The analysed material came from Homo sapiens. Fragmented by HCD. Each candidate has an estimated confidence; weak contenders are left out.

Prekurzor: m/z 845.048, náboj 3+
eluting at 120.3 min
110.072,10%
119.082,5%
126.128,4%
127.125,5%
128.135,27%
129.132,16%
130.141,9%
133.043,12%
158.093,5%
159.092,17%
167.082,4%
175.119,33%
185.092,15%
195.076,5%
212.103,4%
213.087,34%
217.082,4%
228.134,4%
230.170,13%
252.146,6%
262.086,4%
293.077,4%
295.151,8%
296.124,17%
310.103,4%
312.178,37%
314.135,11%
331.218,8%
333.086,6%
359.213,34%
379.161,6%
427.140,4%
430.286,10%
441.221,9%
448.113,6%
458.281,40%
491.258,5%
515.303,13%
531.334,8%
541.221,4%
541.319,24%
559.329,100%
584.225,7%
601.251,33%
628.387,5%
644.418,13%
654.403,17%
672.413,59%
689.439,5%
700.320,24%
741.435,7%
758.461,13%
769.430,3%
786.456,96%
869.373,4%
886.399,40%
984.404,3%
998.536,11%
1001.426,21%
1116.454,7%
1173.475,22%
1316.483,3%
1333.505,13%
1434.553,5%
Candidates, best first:
  TKEVTINPDTTC[Carbamidomethyl]GN[Deamidated]DWVC[Carbamidomethyl]EHR (0.90)
Formula: C104H161N31O39S2 | Calculated monoisotopic mass: 2532.1009 Da | Bond coverage: 11 of 20 | Measured neutral mass: 2532.122 Da
Interpreted peaks:
  886.399 y6
  312.178 y2
  601.251 y4
  175.119 y1
  700.320 y5
  1173.475 y9
  1001.426 y7
  296.124 PDT-H2O internal
  159.092 Imm-W
  1333.505 y10
  133.043 Imm-C(cam)
  314.135 PDT internal
  110.072 Imm-H
  441.221 y3
  295.151 y2-NH3
  584.225 y4-NH3
  1116.454 y8
  448.113 C[Carbamidomethyl]GN[Deamidated]D internal
  333.086 C[Carbamidomethyl]GN[Deamidated] internal
  1434.553 y11
  158.093 y1-NH3
  869.373 y6-NH3
  427.140 C[Carbamidomethyl]EH internal
  1316.483 y10-NH3
  984.404 y7-NH3